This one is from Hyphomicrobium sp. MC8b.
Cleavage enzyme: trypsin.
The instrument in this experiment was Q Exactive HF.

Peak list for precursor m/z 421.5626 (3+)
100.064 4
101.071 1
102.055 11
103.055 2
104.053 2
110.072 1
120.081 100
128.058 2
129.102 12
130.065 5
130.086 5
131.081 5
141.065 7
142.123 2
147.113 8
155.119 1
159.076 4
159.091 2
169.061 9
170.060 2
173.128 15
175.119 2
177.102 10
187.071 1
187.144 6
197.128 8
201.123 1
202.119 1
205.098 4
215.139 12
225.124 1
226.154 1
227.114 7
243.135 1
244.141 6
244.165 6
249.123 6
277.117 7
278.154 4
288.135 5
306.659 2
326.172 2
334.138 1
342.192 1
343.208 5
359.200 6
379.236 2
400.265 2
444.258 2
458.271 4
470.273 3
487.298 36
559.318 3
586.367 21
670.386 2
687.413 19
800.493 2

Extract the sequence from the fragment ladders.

The precursor has m/z 421.5626 and charge 3+, which gives a neutral mass of 1261.666 Da.

Take water plus a proton (19.018) as the start and read the y series from the C-terminus:
y1 147.113: +128.095 = K
y2 244.165: +97.052 = P
y3 400.265: +156.100 = R
y4 487.298: +87.033 = S
y5 586.367: +99.069 = V
y6 687.413: +101.046 = T
y7 800.493: +113.080 = L/I
Beyond the last y ion, up to the whole peptide (MH+): 462.18 = an open gap

b series, N-terminal residue first, counted from a proton (1.007):
b? 187.071: +186.064 = a gap, perhaps W, or A + D, or E + G
b? 334.138: +147.067 = F

The complement of y 800.493 lies 129.05 from b 334.138: E

The steps fix [186.064 Da]FELTVSRPK, where a mass stands for residues that they leave open. L = Leu or Ile.

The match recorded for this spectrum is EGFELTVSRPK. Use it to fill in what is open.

The gap of 186.064 is EG, calculated 186.064.
Total: 1261.667 Da calculated, 1261.666 Da from the precursor.

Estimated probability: 99%
Assigned peaks:
147.11	y(1)
244.17	y(2)
400.27	y(3)
487.30	y(4)
586.37	y(5)
687.41	y(6)
800.49	y(7)
187.07	b(2)
334.14	b(3)
129.10	y(1)-H2O
130.09	y(1)-NH3
226.15	y(2)-H2O
470.27	y(4)-NH3
670.39	y(6)-NH3
169.06	b(2)-H2O
102.06	a(1)
159.08	a(2)
173.13	int(TV-CO)
177.10	int(GF-CO)
187.14	int(LT-CO)
197.13	int(LT-H2O)
201.12	int(TV)
205.10	int(GF)
215.14	int(LT)
225.12	int(EL-H2O)
243.14	int(EL)
244.14	int(SR)
249.12	int(FE-CO)
277.12	int(FE)
343.21	int(VSR)
444.26	int(TVSR)
120.08	imm. F